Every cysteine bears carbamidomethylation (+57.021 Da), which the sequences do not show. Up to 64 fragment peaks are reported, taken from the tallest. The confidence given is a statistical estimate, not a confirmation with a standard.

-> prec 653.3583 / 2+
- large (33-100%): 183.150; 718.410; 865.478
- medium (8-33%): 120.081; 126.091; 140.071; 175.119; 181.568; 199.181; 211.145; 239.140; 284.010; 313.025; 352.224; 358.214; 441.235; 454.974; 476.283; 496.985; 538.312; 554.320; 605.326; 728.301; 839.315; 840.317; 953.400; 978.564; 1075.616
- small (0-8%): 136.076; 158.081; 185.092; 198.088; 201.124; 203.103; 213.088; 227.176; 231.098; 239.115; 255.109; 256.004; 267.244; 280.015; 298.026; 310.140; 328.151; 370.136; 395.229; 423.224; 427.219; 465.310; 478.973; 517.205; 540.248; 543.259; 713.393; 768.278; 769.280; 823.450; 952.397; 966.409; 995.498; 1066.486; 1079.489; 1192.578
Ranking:
- ETPIFLESLTR	99%
PTMs: none
Formula: C59H96N14O19
Explained intensity: 39%
Neutral mass: 1304.702 Da
Order taken from the database: E1-T2, S8-T10
Identified fragments: 175.12 -> y1, 476.28 -> y4, 605.33 -> y5, 718.41 -> y6, 865.48 -> y7, 978.56 -> y8, 1075.62 -> y9, 538.31 -> y9^2, 231.10 -> b2, 328.15 -> b3, 441.24 -> b4, 213.09 -> b2-18, 310.14 -> b3-18, 423.22 -> b4-18, 203.10 -> a2, 358.21 -> int(PIF), 120.08 -> imm. F

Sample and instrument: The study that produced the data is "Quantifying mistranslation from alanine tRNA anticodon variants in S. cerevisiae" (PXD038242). The biological source of the sample is Saccharomyces cerevisiae. The sample: material: cells; medium: medium lacking leucine and uracil. Proteins were cut into peptides with trypsin. Fragmentation by HCD; spectra measured on Orbitrap Eclipse.